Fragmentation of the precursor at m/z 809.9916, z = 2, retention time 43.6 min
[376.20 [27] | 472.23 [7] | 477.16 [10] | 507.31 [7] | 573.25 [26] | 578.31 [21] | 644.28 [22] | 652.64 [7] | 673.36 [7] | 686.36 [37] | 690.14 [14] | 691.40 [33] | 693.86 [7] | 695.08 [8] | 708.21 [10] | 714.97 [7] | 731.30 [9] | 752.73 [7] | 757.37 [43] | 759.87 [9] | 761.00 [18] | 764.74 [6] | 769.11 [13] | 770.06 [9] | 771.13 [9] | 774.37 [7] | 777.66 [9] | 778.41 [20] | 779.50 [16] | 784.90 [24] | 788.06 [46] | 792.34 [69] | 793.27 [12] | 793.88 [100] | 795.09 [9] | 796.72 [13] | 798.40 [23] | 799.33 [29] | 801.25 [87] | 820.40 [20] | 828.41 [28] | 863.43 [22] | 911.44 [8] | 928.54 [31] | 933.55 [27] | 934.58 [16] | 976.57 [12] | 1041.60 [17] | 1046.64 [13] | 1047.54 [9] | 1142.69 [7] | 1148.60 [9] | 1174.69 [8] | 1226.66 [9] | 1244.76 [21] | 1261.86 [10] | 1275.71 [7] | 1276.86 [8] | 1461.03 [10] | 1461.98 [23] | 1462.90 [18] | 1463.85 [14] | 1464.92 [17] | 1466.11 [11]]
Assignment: (tmt)-NTQLLELTTK(tmt) - confident, 99%
PTMs: a TMT 6/10/11-plex tag on the N-terminus and a TMT 6/10/11-plex tag on K10
Theoretical neutral mass: 1617.9707 Da
Backbone bonds with an ion: 9 of 9
From protein: Phospholipid-transporting ATPase IH (ATP11A, P98196)
Position in protein: 707-716
Species: Homo sapiens
Stretches of unproven order: none
Fragment ions:
ion	m/z
parent-H2O++	801.25
b4	686.36
y4	691.40
b6	928.54
b5	799.33
y6	933.55
y1	376.20
b3	573.25
y3	578.31
y5	820.40
b7	1041.60
y6 M+1	934.58
y7	1046.64
y2	477.16
y7 M+1	1047.54
b9-NH3	1226.66
y8	1174.69
b6-NH3	911.44
y4-H2O	673.36
b8	1142.69
y9	1275.71

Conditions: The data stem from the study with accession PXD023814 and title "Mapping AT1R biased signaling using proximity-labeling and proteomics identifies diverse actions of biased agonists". This sample is of Homo sapiens origin. Experimental condition: material: cells (streptavidin-enriched proximity-labeled proteins); genotype: doxycycline-inducible AT1R-APEX overexpression; extract: biotin-streptavidin enrichment; method: TMT multiplexed labeling, Orbitrap. Digestion: trypsin. Fragmentation was done with CID. The fragment scans are low resolution (about ±0.5 m/z).